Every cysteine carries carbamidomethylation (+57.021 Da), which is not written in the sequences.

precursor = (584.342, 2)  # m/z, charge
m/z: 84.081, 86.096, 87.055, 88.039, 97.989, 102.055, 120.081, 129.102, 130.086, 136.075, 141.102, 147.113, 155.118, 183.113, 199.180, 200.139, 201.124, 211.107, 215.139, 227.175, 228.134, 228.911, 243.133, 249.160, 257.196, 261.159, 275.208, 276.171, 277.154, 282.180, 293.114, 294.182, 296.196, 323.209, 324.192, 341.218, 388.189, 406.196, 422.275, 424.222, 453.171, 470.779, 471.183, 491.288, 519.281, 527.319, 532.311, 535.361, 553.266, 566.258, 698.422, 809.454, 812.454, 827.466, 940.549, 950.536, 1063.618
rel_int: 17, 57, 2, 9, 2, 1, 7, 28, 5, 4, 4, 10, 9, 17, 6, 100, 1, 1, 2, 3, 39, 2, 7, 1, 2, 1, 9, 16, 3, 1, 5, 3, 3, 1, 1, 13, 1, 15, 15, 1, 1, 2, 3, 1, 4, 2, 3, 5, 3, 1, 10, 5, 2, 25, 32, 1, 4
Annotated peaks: 147.113 (y1), 275.208 (y2), 422.275 (y3), 535.361 (y4), 698.422 (y5), 827.466 (y6), 940.549 (y7), 470.779 (y7^2), 527.319 (y8^2), 228.134 (b2), 341.218 (b3), 129.102 (y1-H2O), 130.086 (y1-NH3), 257.196 (y2-H2O), 809.454 (y6-H2O), 211.107 (b2-NH3), 323.209 (b3-H2O), 324.192 (b3-NH3), 87.055 (a1), 200.139 (a2), 199.180 (internal LI-CO), 215.139 (internal IE-CO), 227.175 (internal LI), 243.133 (internal IE), 249.160 (internal YI-CO), 261.159 (internal IF), 276.171 (internal FK), 277.154 (internal YI), 293.114 (internal EY), 388.189 (internal IEY-H2O), 406.196 (internal IEY), 424.222 (internal YIF), 519.281 (internal LIEY), 553.266 (internal EYIF), 84.081 (K-NH3 immonium), 86.096 (L/I immonium), 102.055 (E immonium), 120.081 (F immonium), 136.075 (Y immonium)
Peptide candidates:
* NLIEYIFKK (prob. 99%)
Modifications: none; Molecular formula: C57H90N12O14; Matched intensity: 87%; Backbone bonds with an ion: 8 of 8; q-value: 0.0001; Protein: Large ribosomal subunit protein eL19 (rpl-19, O02639); Precursor neutral mass: 1166.669 Da

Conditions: In terms of species, the sample is from Caenorhabditis elegans. The study asks how C. elegans encodes a learned salt concentration, and seeks neuronal targets of the kinase PKC-1. Neuron-specific proteins were biotinylated by pan-neuronal TurboID and enriched with streptavidin. Total and phosphopeptide profiles were then compared between pkc-1 loss-of-function mutants and worms expressing gain-of-function pkc-1 pan-neuronally, in triplicate. Recorded for this sample: material: whole animals, neuronal proteins labelled by TurboID; genotype: pkc-1(nj3) loss of function; pan-neuronal TurboID; time: young adult; extract: streptavidin-enriched proteins, total peptides. Proteins were digested with trypsin. Acquisition details: instrument Q Exactive HF, fragmentation HCD.